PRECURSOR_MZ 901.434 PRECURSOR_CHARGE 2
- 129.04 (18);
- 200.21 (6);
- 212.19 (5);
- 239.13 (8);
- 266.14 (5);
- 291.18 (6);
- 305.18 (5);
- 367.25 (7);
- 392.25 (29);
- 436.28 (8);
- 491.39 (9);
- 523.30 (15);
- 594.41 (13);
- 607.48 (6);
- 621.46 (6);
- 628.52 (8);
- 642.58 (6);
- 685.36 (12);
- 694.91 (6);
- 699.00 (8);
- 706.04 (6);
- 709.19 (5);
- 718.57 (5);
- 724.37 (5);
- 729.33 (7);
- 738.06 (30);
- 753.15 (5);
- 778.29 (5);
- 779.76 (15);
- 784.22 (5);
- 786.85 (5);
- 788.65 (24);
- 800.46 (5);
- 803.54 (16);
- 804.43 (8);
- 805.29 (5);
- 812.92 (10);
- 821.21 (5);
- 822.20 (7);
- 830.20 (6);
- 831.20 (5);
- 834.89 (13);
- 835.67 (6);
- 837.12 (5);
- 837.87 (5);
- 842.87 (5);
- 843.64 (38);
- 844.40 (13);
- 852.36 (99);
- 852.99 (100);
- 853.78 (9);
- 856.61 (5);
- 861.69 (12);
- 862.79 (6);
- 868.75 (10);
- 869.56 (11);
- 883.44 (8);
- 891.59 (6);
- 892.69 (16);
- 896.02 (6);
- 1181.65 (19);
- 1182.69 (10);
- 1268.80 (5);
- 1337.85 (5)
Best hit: KTHS[Phospho]SPALSQGHVTGSK
ID confidence: 0.45
Competing matches: KTHSS[Phospho]PALSQGHVTGSK (confidence 0.45); KTHSSPALS[Phospho]QGHVTGSK (confidence 0.05)
Observed mass: 1800.853 Da
Assignments (first sequence): 129.04 = y1-H2O, 212.19 = b2-H2O, 291.18 = y3, 367.25 = b3, 392.25 = y4, 436.28 = b4-H3PO4, 491.39 = y5, 523.30 = b5-H3PO4, 607.48 = b12-H3PO4++, 621.46 = b5, 628.52 = y6, 685.36 = y7, 738.06 = y15-H3PO4++, 779.76 = b16-H3PO4++, 786.85 = y15++, 788.65 = y16-H3PO4++, 852.36 = prec-H3PO4++, 883.44 = y9-NH3, 891.59 = b9-H3PO4, 892.69 = prec-H2O++, 1181.65 = y12, 1182.69 = y12 isotope, 1268.80 = y13, 1337.85 = y14-H3PO4

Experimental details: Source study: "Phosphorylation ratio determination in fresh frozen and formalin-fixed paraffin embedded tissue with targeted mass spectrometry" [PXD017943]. The biological source of the sample is Homo sapiens. Recorded for this sample: material: fresh frozen brain tissue; clinical group: normal brain. Measured on Orbitrap Fusion Lumos. Expect fragment mass errors of up to 0.5 m/z.